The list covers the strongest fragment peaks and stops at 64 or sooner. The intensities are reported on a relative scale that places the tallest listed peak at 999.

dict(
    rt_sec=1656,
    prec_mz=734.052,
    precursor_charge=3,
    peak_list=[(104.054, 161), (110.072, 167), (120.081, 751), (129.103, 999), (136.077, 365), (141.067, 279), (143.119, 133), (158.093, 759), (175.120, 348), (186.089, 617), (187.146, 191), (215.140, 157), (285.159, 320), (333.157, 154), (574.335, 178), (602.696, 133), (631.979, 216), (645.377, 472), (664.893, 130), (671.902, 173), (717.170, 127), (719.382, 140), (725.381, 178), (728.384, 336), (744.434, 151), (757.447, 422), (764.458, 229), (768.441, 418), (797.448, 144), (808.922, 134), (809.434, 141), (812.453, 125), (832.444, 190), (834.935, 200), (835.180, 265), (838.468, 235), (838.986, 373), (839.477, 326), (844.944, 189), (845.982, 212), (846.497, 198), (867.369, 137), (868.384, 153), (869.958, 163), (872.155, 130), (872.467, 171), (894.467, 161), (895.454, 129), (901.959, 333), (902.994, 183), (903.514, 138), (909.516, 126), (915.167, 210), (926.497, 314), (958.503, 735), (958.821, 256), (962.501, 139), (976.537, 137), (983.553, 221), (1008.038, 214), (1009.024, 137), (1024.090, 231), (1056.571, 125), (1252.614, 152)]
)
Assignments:
| m/z | ion |
|---|---|
| 175.120 | y1 |
| 808.922 | y14 2+ |
| 901.959 | y16 2+ |
| 958.503 | y17 2+ |
| 1008.038 | y18 2+ |
| 186.089 | b2 |
| 285.159 | b3 |
| 869.958 | y16-CH4SO 2+ |
| 926.497 | y17-CH4SO 2+ |
| 894.467 | b10-H2O |
| 895.454 | b10-NH3 |
| 834.935 | b16-H2O 2+ |
| 158.093 | a2 |
| 728.384 | precursor-NH3 3+ |
| 333.157 | int. AFN |
| 104.054 | imm(M) |
| 120.081 | imm(F) |
Interpretation: NAVLDATGVAFNRLPM[Oxidation]NPQR (probable)
Modifications: oxidation on M16; Share of listed intensity explained: 36%; Backbone bonds with an ion: 5 of 19; Organism: Acididesulfobacillus acetoxydans; Observed mass: 2199.134 Da; Order taken from the database: N1-A2, D5-A6, T7-Q19

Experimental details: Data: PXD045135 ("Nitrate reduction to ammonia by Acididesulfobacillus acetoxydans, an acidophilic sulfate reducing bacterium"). Organism(s): Acididesulfobacillus acetoxydans. Sample details: strain: DSM 29876; material: cells; medium: anoxic basal medium with glycerol and yeast extract; time: mid-exponential phase; treatment: sulfate as electron acceptor (20 mM sulfate). Proteins were digested with trypsin. Data were collected with HCD fragmentation on Orbitrap Exploris 480.